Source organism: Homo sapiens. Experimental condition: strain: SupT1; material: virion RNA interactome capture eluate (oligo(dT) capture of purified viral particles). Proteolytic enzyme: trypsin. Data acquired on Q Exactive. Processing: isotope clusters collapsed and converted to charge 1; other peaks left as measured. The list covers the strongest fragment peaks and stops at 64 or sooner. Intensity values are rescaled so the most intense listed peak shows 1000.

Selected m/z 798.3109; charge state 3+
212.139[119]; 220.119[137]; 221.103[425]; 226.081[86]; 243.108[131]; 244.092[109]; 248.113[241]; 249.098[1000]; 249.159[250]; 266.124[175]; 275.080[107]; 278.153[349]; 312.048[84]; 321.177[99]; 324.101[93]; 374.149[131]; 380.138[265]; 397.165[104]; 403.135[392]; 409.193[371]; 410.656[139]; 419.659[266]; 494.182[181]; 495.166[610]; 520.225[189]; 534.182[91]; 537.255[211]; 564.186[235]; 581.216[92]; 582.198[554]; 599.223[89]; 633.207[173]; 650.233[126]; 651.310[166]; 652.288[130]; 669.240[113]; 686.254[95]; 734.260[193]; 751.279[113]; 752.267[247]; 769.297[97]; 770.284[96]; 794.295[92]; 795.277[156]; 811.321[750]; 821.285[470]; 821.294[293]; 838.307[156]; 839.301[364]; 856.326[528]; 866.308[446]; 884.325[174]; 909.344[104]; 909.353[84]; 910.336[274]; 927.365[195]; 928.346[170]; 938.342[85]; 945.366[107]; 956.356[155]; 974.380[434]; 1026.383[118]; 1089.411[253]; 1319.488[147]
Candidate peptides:
1. QHMDSSTSAAS[Formyl]SSNYC[Carbamidomethyl]NQMMK	unlikely, 15%
2. QHMDSSTSAASS[Formyl]SNYC[Carbamidomethyl]NQMMK	unlikely, 15%
3. QHMDSSTSAASSS[Formyl]NYC[Carbamidomethyl]NQMMK	unlikely, 10%
4. other	possible, 60%
Same sequence; the site is what is uncertain.
Precursor neutral mass: 2391.911 Da
Assignments (top candidate):
278.153	y2
409.193	y3
537.255	y4
811.321	y6
974.380	y7
266.124	b2
397.165	b3
599.223	b5
686.254	b6
945.366	b9
520.225	y4-17
794.295	y6-17
248.113	b2-18
249.098	b2-17
380.138	b3-17
494.182	b4-18
495.166	b4-17
581.216	b5-18
582.198	b5-17
769.297	b7-18
856.326	b8-18
927.365	b9-18
928.346	b9-17
243.108	NQ internal
275.080	C[Carbamidomethyl]N internal
324.101	YC[Carbamidomethyl] internal
374.149	NQM internal
403.135	C[Carbamidomethyl]NQ internal
534.182	C[Carbamidomethyl]NQM internal